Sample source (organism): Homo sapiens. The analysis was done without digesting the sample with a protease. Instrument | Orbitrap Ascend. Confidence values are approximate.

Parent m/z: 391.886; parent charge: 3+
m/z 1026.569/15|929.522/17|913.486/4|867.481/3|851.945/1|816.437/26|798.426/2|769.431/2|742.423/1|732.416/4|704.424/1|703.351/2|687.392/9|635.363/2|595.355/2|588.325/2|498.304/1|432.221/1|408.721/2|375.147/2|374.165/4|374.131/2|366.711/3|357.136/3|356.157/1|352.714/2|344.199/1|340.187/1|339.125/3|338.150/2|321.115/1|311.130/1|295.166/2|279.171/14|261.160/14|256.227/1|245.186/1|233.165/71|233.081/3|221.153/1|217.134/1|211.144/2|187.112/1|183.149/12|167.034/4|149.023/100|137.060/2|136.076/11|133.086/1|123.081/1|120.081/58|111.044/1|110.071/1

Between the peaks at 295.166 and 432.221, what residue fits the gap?
gap=137.055; residue=histidine (H); residue mass=137.059

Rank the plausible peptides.
  FPIEVRHYL	99%

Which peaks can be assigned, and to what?
y2 at 295.166; y3 at 432.221; y4 at 588.325; y5 at 687.392; y5++ at 344.199; y6 at 816.437; y6++ at 408.721; y7 at 929.522; y8 at 1026.569; b6 at 742.423; y6-H2O at 798.426; a2 at 217.134; int(PIE) at 340.187; int(IEVR) at 498.304; int(PIEVR) at 595.355; int(PIEVRH) at 732.416; immonium H at 110.071; immonium F at 120.081; immonium Y at 136.076

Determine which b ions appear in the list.
b6.

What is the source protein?
Signal transducer and activator of transcription 5A (STAT5A, P42229), residues 26 to 34 (shared; other genes: 1).